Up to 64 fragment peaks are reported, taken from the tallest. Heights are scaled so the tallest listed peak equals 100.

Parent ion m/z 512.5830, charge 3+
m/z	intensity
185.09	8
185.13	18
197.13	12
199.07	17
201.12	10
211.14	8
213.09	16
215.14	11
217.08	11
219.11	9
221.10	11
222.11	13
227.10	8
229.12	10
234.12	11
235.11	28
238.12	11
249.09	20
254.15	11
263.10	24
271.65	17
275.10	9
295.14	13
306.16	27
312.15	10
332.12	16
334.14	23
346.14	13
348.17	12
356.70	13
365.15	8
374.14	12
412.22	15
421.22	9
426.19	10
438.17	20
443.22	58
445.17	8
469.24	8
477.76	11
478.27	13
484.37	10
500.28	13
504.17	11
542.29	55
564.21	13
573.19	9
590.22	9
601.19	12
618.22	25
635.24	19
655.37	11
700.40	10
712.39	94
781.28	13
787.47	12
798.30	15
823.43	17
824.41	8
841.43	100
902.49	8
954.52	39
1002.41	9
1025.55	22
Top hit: M[Oxidation]TDFAIEGLVHMR
Probability: 0.99
Modified residues: oxidation on M1 | Elemental formula: C66H106N18O20S2 | Calculated monoisotopic mass: 1534.7272 Da | Precursor mass error: -0.0 ppm | Bonds covered: 9 of 12 | Protein match: Ribonuclease R (rnr, Q8KF23) | Residues: 658-670 | Protein's organism: Chlorobaculum tepidum | Order not shown by the fragments: M1-T2, D3-F4, M12-R13
Peak labels:
y7: 841.43
y6: 712.39
y3: 443.22
y4: 542.29
y8: 954.52
DF-28 internal: 235.11
y2: 306.16
DF internal: 263.10
DFA internal: 334.14
y9: 1025.55
b2: 249.09
AI internal: 185.13
TD-18 internal: 199.07
y4^2+: 271.65
y7-18: 823.43
y7-18^2+: 412.22
y6^2+: 356.70
y3^2+: 222.11
b5-18: 564.21
TD internal: 217.08
a2: 221.10
y8^2+: 477.76
y5: 655.37
y3-17: 426.19
FA internal: 219.11
y7^2+: 421.22
b2-64: 185.09
y7-17: 824.41

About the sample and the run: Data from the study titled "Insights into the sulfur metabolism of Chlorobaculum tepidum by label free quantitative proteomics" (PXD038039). Organism of origin: Chlorobaculum tepidum TLS. The proteins underwent trypsin digestion. The fragments were produced by HCD.